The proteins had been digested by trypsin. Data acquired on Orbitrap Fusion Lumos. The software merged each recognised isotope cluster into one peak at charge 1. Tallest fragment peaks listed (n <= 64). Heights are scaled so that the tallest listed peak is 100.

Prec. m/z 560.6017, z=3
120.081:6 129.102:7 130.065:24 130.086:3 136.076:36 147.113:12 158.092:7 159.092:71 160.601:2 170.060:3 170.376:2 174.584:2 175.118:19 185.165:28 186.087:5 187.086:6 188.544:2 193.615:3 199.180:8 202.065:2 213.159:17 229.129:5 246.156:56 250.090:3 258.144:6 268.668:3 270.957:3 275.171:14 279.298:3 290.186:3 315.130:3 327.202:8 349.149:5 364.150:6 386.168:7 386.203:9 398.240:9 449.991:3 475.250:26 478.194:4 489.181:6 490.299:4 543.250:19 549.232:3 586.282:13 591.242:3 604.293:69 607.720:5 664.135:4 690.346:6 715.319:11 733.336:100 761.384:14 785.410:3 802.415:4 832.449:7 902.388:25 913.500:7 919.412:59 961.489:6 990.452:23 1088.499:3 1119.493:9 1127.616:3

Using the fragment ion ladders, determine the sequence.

The 3+ precursor at m/z 560.6017 corresponds to a neutral mass of 1678.783 Da.

y ions, from the C-terminus, starting at water plus a proton (19.018):
y1 147.113: +128.095 = K
y2 275.171: +128.058 = Q
y4 475.250: +200.079 = a gap consistent with A + E
y5 604.293: +129.043 = E
y6 733.336: +129.043 = E
y7 919.412: +186.076 = W
y8 990.452: +71.040 = A
y9 1119.493: +129.041 = E
Last y -> MH+ (whole peptide): 560.30 = a gap that this step does not resolve

b series, N-terminal residue first, counted from a proton (1.007):
b2 213.159: +212.152 = a gap consistent with L/I + V
b3 327.202: +114.043 = N
b4 398.240: +71.038 = A
b6 690.346: +292.106 = a gap consistent with E + Y
b7 761.384: +71.038 = A

From b 398.240, y 1119.493 and the neutral mass: 163.06 = Y

The steps fix {212.152}NAYEAWEE{200.079}QK, where a mass stands for residues that they leave open.

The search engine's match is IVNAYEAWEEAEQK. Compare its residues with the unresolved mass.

IV accounts for the 212.152 gap (calc. 212.152).
AE accounts for the 200.079 gap (calc. 200.080).
Calculated mass 1678.784 Da; observed 1678.783 Da.

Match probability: 99%
Peak assignments: y1 at 147.113, y2 at 275.171, y4 at 475.250, y5 at 604.293, y6 at 733.336, y7 at 919.412, y8 at 990.452, y9 at 1119.493, b2 at 213.159, b3 at 327.202, b4 at 398.240, b6 at 690.346, b7 at 761.384, y1-H2O at 129.102, y1-NH3 at 130.086, y2-NH3 at 258.144, y3-H2O at 386.203, y5-H2O at 586.282, y6-H2O at 715.319, y7-NH3 at 902.388, a2 at 185.165, internal-NA-CO at 158.092, internal-NA at 186.087, internal-NAY at 349.149, internal-AYE at 364.150, internal-NAYE at 478.194, Imm-Y at 136.076, Imm-W at 159.092